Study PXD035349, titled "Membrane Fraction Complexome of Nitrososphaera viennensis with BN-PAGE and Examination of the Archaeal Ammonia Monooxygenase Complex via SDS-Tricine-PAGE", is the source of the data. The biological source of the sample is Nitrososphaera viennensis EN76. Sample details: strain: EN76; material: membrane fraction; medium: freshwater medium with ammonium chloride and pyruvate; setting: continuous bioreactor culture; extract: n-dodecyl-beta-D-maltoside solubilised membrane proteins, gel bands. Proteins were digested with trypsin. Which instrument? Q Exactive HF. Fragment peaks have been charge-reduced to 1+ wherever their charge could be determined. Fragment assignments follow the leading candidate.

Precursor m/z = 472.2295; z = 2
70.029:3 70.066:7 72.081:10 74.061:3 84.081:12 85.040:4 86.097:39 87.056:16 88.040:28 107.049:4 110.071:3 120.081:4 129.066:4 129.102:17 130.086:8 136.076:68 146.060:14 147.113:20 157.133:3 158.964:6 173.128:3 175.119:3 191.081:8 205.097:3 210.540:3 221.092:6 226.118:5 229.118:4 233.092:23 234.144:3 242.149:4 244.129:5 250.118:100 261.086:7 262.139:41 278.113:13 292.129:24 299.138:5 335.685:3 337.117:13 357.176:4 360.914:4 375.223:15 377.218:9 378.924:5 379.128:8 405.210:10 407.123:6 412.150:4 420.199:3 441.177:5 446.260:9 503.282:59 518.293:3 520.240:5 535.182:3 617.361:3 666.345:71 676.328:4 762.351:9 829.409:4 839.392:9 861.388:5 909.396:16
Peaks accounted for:
84.081 → immonium K-NH3
86.097 → immonium L/I
87.056 → a1
88.040 → immonium D
129.066 → int(GA)
129.102 → y1-H2O
130.086 → y1-NH3
136.076 → immonium Y
147.113 → y1
221.092 → int(YG)
229.118 → int(ID)
242.149 → int(GAI)
244.129 → y2-H2O
250.118 → a2
261.086 → b2-NH3
262.139 → y2
278.113 → b2
292.129 → int(YGA)
357.176 → int(GAID)
375.223 → y3
405.210 → int(YGAI)
441.177 → b3
446.260 → y4
503.282 → y5
666.345 → y6
829.409 → y7
Ranking:
1. NYYGAIDK (0.99)
Mods: none
Formula: C43H62N10O14
Theoretical neutral mass: 942.4447 Da
Cleavages seen: 7 of 7
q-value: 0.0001
From protein: Uncharacterized protein (NVIE_028080, A0A060HKP0)
Residues: 212-219
Stretches of unproven order: none